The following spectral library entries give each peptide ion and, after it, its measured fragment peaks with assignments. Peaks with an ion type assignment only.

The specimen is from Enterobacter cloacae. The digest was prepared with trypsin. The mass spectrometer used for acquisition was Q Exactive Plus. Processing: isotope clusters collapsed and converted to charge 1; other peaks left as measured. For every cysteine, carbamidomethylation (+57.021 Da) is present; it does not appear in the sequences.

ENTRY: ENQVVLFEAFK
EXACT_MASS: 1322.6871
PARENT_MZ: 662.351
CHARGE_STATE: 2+
Product m/z, I, assignment
101.0716, 24, imm. Q
102.0557, 11, a1
120.0813, 32, imm. F
129.1028, 18, y1-H2O
130.0867, 4, y1-NH3
147.1132, 13, y1
191.1184, 10, internal AF-CO
200.1399, 26, internal QV-CO
219.1136, 8, internal AF
226.0828, 33, b2-H2O
228.1349, 13, internal QV
243.1097, 17, internal NQ
244.0928, 10, b2
261.1589, 7, internal LF
277.1197, 6, internal FE
294.1819, 18, y2
348.1560, 10, internal FEA
354.1413, 63, b3-H2O
365.2193, 21, y3
372.1519, 24, b3
390.2059, 6, internal LFE
453.2104, 17, b4-H2O
461.2376, 13, internal LFEA
471.2199, 7, b4
476.2551, 5, y4-H2O
494.2619, 15, y4
552.2759, 4, b5-H2O
641.3311, 41, y5
754.4157, 68, y6
853.4841, 100, y7
952.5518, 39, y8
1062.6038, 14, y9-H2O
1063.5880, 7, y9-NH3
1080.6116, 10, y9
Chance of being right: 99%

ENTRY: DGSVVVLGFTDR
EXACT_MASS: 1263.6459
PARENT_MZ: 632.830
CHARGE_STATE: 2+
Product m/z, I, assignment
120.0813, 30, imm. F
171.1134, 8, internal LG
173.0563, 7, b2
175.1195, 41, y1
199.1444, 9, internal VV
242.0777, 34, b3-H2O
260.0883, 35, b3
270.1818, 22, internal VLG
341.1462, 47, b4-H2O
359.1570, 28, b4
440.2141, 13, b5-H2O
458.2255, 25, b5
538.2628, 9, y4
539.2814, 7, b6-H2O
557.2974, 9, b6
595.2849, 86, y5
708.3693, 76, y6
807.4381, 100, y7
906.5063, 87, y8
1005.5742, 10, y9
Chance of being right: 99%

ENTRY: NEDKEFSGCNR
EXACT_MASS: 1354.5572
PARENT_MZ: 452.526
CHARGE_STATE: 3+
Product m/z, I, assignment
102.0556, 23, imm. E
112.0875, 9, imm. R-NH3
120.0814, 74, imm. F
133.0435, 28, imm. C(cam)
158.0930, 6, y1-NH3
175.1194, 61, y1
216.0991, 15, a2
225.1003, 6, y3(2+)
227.0670, 8, b2-NH3
244.0942, 4, b2
244.1303, 8, internal DK
245.0770, 6, internal ED
272.1370, 7, y2-NH3
289.1626, 16, y2
297.1267, 5, y5(2+)
449.1930, 33, y3
506.2155, 100, y4
556.7437, 7, y9(2+)
575.2358, 9, y5-H2O
593.2473, 78, y5
599.2297, 5, b5-NH3
740.3167, 42, y6
869.3574, 27, y7
Chance of being right: 99%

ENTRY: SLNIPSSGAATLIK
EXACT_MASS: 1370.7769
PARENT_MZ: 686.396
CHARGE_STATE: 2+
Product m/z, I, assignment
129.1026, 7, y1-H2O
130.0869, 1, y1-NH3
147.1131, 4, y1
173.1288, 15, a2
183.1128, 3, b2-H2O
185.0935, 2, internal PS
187.1448, 3, internal TL-CO
197.1297, 1, internal TL-H2O
200.1398, 16, internal LN-CO
201.1239, 19, b2
211.1456, 2, internal IP
215.1386, 2, internal TL
228.1345, 8, internal LN
287.1732, 2, a3
297.1581, 2, b3-H2O
315.1668, 48, b3
400.2577, 8, a4
411.2271, 2, b4-NH3
428.2544, 4, b4
471.2232, 2, internal PSSGAA
474.3299, 3, y4
673.4286, 2, y7
760.4610, 2, y8
847.4885, 6, y9
898.4588, 2, b10
926.5358, 4, y10-H2O
944.5425, 100, y10
1057.6287, 3, y11
1171.6688, 2, y12
Chance of being right: 99%

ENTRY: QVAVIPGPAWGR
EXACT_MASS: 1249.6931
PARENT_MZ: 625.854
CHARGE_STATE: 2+
Product m/z, I, assignment
101.0713, 6, a1
175.1192, 14, y1
200.1394, 17, a2
228.1346, 11, b2
281.1608, 6, b3-H2O
299.1715, 11, b3
380.2299, 10, b4-H2O
381.2126, 11, b4-NH3
398.2409, 10, b4
643.3338, 5, y6
723.3551, 5, y7-NH3
740.3842, 100, y7
853.4669, 18, y8
952.5381, 11, y9
1023.5730, 28, y10
Chance of being right: 99%

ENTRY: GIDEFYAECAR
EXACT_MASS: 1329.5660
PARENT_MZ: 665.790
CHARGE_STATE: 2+
Product m/z, I, assignment
120.0812, 10, imm. F
133.0432, 4, imm. C(cam)
136.0760, 10, imm. Y
143.1182, 64, a2
171.1130, 26, b2
175.1193, 12, y1
217.0817, 9, internal DE-CO
245.0771, 29, internal DE
246.1551, 4, y2
277.1198, 2, internal EF
283.1440, 3, internal FY-CO
286.1401, 25, b3
311.1388, 2, internal FY
374.1353, 2, internal DEF-H2O
387.1876, 7, a4
389.1585, 4, y3-NH3
392.1458, 11, internal DEF
397.1741, 2, b4-H2O
406.1880, 14, y3
415.1828, 5, b4
535.2308, 21, y4
589.2402, 2, y5-NH3
606.2672, 62, y5
752.2967, 2, y6-NH3
769.3303, 100, y6
916.3997, 58, y7
1027.4303, 4, y8-H2O
1045.4414, 21, y8
1160.4685, 47, y9
Chance of being right: 99%